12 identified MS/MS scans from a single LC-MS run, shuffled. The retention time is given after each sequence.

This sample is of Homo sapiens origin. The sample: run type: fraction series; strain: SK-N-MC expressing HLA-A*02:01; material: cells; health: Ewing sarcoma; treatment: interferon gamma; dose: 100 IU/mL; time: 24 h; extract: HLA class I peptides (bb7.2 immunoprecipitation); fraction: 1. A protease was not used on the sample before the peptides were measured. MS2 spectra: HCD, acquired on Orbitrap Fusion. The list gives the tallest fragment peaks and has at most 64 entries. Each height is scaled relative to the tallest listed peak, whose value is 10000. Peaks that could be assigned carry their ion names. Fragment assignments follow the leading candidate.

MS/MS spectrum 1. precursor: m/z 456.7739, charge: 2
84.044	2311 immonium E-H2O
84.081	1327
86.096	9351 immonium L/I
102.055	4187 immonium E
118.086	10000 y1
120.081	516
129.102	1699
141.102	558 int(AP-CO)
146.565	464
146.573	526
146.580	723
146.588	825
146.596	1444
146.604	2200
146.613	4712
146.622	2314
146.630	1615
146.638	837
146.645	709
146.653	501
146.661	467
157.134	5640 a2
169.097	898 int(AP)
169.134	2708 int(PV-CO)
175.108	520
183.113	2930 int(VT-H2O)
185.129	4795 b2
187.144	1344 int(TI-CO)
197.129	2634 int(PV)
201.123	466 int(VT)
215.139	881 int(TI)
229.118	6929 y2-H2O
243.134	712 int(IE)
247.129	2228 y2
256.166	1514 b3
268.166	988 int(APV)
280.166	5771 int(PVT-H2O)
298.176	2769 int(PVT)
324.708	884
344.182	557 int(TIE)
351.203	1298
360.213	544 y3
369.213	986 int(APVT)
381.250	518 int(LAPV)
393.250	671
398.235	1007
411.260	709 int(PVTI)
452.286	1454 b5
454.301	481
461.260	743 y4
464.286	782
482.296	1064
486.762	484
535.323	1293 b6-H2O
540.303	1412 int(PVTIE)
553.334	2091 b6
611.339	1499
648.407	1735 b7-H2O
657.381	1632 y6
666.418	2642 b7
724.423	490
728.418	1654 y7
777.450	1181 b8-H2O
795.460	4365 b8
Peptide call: ALAPVTIEV 99%
Elution time: 83.7 minutes

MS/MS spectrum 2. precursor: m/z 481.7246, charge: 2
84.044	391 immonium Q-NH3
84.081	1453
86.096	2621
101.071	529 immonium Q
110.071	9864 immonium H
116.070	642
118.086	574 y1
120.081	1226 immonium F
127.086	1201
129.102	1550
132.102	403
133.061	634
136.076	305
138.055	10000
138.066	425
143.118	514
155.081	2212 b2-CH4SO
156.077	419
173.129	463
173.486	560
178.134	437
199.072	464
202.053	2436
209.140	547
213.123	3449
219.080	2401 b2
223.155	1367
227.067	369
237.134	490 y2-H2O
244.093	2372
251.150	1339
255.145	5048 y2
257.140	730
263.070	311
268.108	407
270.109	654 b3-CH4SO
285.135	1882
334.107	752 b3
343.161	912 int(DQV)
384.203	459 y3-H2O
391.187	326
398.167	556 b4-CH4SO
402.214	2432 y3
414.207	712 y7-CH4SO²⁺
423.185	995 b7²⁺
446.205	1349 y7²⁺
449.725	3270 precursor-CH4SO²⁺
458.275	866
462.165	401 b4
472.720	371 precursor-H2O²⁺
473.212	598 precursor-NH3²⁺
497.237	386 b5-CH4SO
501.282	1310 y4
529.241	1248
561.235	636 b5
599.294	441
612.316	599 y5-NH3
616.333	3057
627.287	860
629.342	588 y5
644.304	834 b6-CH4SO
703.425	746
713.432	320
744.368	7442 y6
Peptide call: AM[Oxidation]DQVFHV 99%
Elution time: 50.1 minutes

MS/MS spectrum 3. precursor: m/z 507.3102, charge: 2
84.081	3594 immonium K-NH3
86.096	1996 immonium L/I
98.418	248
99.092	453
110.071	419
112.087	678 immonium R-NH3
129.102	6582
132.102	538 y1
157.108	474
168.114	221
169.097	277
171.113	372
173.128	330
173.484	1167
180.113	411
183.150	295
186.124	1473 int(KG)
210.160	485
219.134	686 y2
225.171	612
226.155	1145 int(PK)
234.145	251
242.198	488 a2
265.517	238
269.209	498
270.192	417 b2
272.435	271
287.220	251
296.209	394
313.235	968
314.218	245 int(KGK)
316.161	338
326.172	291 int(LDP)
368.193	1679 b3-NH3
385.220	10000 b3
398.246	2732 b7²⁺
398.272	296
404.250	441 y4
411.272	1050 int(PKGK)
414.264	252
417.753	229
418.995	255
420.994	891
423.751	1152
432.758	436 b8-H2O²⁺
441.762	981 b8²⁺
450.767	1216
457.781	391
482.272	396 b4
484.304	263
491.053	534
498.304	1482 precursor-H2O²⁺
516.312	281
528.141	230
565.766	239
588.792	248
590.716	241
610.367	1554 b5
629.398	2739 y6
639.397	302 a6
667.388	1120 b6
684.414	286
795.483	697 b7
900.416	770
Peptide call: RLDPKGKSL 99%
Elution time: 23.4 minutes

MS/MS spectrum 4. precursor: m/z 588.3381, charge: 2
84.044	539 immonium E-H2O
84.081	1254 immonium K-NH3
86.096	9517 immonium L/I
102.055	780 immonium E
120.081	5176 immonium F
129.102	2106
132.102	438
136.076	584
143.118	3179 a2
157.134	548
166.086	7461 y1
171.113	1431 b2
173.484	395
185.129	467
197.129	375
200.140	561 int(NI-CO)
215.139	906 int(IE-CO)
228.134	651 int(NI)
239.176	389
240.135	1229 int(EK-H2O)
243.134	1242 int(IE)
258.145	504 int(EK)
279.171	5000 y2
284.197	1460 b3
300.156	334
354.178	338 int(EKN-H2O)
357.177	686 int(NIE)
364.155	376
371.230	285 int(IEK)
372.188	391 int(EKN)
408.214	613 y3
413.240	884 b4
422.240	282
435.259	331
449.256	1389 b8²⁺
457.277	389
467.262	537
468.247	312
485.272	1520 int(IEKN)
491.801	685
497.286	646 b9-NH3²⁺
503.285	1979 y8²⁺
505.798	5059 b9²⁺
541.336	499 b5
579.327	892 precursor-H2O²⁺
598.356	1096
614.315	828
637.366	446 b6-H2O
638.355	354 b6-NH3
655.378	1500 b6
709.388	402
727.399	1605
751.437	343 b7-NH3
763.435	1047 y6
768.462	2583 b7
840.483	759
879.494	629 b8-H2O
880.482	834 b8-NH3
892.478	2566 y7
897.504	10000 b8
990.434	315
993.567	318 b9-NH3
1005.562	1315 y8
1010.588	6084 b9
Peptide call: GLIEKNIELF 99%
Elution time: 82.8 minutes

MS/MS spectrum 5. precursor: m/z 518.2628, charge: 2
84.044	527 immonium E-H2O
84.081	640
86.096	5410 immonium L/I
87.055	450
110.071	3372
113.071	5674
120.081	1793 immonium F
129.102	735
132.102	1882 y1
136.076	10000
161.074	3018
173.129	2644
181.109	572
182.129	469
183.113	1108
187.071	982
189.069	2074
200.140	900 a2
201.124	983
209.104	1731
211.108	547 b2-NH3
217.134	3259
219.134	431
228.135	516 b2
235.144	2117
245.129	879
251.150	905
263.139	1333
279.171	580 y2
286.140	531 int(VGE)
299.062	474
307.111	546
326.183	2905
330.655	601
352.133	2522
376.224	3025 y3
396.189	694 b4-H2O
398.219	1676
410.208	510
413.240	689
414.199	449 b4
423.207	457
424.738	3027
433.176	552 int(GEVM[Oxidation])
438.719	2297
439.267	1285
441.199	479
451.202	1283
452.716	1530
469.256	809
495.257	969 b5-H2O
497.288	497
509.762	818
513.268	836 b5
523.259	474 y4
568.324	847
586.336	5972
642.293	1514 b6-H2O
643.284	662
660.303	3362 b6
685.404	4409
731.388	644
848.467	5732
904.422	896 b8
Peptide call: QVGEVM[Oxidation]PFI 99%
Likely interfering peptide: GMYVFLHAV/2 at m/z 518.77, with b2 (189.069), y3 (326.183), b3 (352.133), y4 (439.267), b4 (451.202), y5 (586.336), y6 (685.404), y7 (848.467)
Elution time: 80.4 minutes

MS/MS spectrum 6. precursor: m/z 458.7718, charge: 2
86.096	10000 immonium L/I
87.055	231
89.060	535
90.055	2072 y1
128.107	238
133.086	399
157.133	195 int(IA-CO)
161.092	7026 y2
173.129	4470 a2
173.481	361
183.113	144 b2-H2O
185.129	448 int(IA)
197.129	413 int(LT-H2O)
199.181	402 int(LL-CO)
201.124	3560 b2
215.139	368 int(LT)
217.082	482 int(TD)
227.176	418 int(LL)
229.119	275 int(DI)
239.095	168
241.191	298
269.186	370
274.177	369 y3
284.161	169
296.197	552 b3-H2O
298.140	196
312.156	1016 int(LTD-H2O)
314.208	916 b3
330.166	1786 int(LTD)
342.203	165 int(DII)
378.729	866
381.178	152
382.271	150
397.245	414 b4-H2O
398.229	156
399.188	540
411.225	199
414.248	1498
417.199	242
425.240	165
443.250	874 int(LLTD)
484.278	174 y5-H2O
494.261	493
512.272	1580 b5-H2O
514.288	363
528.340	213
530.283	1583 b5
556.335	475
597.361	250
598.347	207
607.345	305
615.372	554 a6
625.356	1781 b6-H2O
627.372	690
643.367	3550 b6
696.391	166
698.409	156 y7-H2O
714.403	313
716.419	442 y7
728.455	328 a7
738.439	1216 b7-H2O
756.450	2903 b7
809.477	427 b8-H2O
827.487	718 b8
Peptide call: SLLTDIIAA 99%
Elution time: 107.6 minutes

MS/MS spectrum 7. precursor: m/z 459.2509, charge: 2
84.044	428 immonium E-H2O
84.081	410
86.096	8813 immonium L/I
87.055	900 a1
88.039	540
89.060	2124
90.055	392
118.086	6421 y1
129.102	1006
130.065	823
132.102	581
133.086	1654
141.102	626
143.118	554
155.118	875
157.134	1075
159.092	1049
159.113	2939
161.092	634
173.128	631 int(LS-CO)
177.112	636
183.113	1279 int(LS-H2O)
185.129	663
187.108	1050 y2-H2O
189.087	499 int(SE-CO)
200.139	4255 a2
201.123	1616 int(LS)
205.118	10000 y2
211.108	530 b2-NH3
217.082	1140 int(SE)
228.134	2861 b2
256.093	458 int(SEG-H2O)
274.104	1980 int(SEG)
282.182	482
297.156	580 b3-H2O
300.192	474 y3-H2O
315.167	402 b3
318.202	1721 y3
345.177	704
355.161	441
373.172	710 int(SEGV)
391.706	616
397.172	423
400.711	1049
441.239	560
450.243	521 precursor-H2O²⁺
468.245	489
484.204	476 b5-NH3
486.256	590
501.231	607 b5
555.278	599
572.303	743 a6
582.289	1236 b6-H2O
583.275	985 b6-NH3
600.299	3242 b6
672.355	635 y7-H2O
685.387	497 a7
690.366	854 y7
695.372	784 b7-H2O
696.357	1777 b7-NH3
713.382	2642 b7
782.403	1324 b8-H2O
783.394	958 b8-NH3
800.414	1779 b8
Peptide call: NLSEGVLSV 99%
Elution time: 76.0 minutes

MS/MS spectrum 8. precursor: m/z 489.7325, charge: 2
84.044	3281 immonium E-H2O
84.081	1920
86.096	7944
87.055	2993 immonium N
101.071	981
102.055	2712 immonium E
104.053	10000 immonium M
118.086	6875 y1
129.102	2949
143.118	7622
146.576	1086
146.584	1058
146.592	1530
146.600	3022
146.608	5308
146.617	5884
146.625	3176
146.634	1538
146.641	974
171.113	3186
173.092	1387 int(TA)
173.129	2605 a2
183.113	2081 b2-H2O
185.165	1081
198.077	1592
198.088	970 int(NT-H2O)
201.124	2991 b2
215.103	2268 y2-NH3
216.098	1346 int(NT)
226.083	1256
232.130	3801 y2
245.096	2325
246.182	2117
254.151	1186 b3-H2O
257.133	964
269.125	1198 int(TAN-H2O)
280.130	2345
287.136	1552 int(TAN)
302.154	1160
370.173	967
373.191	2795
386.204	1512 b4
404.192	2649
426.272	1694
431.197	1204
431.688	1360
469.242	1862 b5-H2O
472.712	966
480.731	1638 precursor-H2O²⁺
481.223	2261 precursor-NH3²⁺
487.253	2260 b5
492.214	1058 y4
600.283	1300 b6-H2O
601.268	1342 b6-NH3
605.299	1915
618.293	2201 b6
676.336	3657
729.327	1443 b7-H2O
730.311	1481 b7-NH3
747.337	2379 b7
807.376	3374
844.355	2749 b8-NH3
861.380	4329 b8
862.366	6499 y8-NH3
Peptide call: VTANTMENV 99%
Likely interfering peptide: GLMADPM[Oxidation]KV/2 at m/z 489.24, with b2 (171.113), y2 (246.182), b3 (302.154), b4 (373.191), y5 (605.299), y6 (676.336), y7 (807.376)
Elution time: 43.5 minutes

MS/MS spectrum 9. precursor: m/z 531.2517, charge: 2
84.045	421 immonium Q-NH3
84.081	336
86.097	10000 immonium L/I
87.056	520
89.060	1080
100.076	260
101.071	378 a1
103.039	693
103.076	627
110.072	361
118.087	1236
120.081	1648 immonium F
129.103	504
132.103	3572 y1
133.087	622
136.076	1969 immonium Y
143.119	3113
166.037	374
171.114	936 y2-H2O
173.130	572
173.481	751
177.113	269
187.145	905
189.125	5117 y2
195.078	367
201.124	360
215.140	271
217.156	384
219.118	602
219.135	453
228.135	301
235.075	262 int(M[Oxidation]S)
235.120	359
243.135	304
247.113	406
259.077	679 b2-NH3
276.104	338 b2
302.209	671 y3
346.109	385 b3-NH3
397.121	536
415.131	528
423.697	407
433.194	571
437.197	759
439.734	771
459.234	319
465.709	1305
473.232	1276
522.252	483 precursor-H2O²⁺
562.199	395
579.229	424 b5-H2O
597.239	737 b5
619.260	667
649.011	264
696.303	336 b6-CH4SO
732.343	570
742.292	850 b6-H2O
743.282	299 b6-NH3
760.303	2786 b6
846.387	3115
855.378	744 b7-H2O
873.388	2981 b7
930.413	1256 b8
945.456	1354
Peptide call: QM[Oxidation]SSFYIGL 99%
Likely interfering peptide: M[Oxidation]VWEGLNVV/2 at m/z 531.77, with y1 (118.087), y2 (217.156), b2 (247.113), b3 (433.194), b5 (619.260), b6 (732.343), b7 (846.387), b8 (945.456)
Elution time: 89.2 minutes

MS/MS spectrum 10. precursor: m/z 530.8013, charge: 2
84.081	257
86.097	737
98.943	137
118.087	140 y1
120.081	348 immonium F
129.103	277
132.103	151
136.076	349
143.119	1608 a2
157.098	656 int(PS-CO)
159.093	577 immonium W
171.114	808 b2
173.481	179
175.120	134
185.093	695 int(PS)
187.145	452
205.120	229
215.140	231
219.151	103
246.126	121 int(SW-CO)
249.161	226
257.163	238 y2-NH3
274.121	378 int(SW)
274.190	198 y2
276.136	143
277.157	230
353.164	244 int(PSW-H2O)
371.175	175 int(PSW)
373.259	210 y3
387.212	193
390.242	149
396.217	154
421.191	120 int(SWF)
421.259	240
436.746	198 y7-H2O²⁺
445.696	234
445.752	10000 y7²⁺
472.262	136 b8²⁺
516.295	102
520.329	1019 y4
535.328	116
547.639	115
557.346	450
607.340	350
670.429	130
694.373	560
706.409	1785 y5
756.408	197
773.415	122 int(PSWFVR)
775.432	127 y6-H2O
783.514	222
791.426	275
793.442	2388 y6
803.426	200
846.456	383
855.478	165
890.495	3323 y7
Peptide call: AVPSWFVRV 99%
Elution time: 80.6 minutes

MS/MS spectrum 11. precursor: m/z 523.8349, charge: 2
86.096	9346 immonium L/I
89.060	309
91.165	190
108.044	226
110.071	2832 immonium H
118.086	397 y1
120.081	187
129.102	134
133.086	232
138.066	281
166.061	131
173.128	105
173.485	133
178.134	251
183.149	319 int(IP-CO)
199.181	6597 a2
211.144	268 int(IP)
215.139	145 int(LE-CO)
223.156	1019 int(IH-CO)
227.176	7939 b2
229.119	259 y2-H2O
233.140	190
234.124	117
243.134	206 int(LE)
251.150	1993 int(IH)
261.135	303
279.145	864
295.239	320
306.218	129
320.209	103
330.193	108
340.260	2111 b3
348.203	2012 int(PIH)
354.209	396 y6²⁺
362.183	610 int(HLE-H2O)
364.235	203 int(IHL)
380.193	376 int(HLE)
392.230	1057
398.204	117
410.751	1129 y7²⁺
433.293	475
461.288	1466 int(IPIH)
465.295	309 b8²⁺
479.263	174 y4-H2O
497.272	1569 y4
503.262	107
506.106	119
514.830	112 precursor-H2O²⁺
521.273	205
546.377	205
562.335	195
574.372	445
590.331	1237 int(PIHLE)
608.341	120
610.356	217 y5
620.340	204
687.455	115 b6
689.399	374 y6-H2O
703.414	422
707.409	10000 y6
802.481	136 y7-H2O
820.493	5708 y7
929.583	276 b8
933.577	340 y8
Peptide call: LLIPIHLEV 99%
Elution time: 94.0 minutes

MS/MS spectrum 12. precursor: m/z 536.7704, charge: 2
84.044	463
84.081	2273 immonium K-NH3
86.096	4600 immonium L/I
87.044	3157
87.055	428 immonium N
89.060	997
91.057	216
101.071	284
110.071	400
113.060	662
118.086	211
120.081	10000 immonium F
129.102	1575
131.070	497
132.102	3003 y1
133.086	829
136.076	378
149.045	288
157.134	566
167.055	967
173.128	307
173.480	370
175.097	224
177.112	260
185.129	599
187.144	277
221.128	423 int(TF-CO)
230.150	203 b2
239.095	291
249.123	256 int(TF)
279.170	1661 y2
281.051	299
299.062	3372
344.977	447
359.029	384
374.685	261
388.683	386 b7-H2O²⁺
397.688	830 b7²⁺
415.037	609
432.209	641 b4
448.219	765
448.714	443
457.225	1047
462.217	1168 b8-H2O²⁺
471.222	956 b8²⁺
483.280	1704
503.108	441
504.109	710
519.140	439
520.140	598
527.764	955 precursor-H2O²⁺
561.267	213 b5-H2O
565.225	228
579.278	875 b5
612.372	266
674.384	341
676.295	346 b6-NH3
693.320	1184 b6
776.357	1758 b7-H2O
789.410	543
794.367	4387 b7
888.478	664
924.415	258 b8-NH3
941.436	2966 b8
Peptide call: KTSDFNTFL 99%
Elution time: 67.7 minutes